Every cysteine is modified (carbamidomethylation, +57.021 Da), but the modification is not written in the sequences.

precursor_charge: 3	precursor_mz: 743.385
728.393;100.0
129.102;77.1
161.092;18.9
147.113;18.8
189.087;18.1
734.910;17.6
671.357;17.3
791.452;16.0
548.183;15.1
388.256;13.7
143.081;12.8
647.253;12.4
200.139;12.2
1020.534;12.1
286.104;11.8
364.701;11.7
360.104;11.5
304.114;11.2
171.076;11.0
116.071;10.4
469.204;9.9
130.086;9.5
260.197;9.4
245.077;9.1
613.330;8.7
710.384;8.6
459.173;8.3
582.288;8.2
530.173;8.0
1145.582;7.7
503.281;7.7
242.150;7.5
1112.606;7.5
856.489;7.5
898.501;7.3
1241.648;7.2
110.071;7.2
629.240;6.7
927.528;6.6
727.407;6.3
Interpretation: STDEDVIKVEGQAKPGAS(fo)QIK (confidence 90%)
Intensity explained: 90% | Bond coverage: 15 of 20 | Precursor neutral mass: 2227.133 Da
Matched peaks:
| m/z | ion |
|---|---|
| 129.102 | y1-18 |
| 130.086 | y1-17 |
| 147.113 | y1 |
| 161.092 | a2 |
| 171.076 | b2-18 |
| 189.087 | b2 |
| 200.139 | int AK |
| 242.150 | int QI |
| 245.077 | int DE |
| 260.197 | y2 |
| 286.104 | b3-18 |
| 304.114 | b3 |
| 360.104 | int DED |
| 364.701 | y7^2+ |
| 388.256 | y3 |
| 459.173 | int DEDV |
| 469.204 | int PGAS(fo)Q |
| 503.281 | y4 |
| 530.173 | b5-18 |
| 548.183 | b5 |
| 582.288 | int PGAS(fo)QI |
| 613.330 | y6-18 |
| 629.240 | b6-18 |
| 647.253 | b6 |
| 710.384 | y7-18 |
| 728.393 | y7 |
| 734.910 | y14^2+ |
| 791.452 | y15^2+ |
| 856.489 | y8 |
| 898.501 | y17^2+ |
| 927.528 | y9 |
| 1020.534 | y19^2+ |
| 1112.606 | y11 |
| 1241.648 | y12 |

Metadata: Enzyme used for proteolysis: trypsin. Run on Orbitrap Exploris 480, fragmented with HCD.